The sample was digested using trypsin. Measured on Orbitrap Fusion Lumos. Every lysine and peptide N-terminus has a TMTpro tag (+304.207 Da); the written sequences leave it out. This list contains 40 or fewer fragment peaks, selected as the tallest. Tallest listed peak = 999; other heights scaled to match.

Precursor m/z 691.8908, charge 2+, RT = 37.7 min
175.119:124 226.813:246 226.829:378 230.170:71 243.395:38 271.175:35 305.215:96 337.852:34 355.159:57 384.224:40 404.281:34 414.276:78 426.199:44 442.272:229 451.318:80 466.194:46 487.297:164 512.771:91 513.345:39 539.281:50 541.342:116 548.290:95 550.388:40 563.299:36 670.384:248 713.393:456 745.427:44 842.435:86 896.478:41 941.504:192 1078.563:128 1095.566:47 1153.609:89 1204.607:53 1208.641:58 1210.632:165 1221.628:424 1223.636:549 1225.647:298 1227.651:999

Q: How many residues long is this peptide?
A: Residues: 9.

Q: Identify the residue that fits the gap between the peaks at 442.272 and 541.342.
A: Subtraction gives 99.070, which matches the residue mass of valine (V) (99.068).

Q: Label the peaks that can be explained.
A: y1 +R (175.119); y4 +QAL (487.297); y6 +PE (713.393); y7 +E (842.435); y8 +V (941.504); b1 +H (442.272); b2 +V (541.342); b3 +E (670.384); b4^2+ +P (384.224); b5 +E (896.478); b6^2+ +Q (512.771); b7 +A (1095.566); b7^2+ (548.290); y2-NH3 (271.175); b7-H2O^2+ (539.281); a1 (414.276); a2 (513.345); internal-PEQ (355.159); internal-PEQA (426.199); intact tag (305.215)

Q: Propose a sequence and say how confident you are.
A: HVEPEQALR, probability 99%